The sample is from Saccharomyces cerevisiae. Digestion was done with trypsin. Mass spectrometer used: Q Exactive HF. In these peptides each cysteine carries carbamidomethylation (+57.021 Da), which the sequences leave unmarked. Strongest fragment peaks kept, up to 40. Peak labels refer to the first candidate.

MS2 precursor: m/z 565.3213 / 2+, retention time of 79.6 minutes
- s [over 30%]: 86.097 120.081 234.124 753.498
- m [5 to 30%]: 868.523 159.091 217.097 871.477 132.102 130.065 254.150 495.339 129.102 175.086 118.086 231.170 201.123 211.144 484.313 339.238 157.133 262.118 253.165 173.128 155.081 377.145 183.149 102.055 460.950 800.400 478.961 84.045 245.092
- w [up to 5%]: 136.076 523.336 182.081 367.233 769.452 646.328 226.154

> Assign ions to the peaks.
y1+ +V (118.086), y2+ +L (231.170), y5+ +PGV (484.313), y7+ +LR (753.498), y8+ +D (868.523), b2+ +NF (262.118), b3+ +D (377.145), b5+ +LR (646.328), b7+ +PG (800.400), b2-NH3+ (245.092), a2+ (234.124), int PG (155.081), int PGV (254.150), int PGVL (367.233), imm L/I (86.097), imm F (120.081)

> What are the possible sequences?
NFDLRPGVLV (confident)

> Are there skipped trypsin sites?
Zero.

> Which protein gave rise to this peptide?
S-adenosylmethionine synthase 2 (SAM2, P19358), residues 341 to 350; the same sequence is also encoded elsewhere (other genes: 1).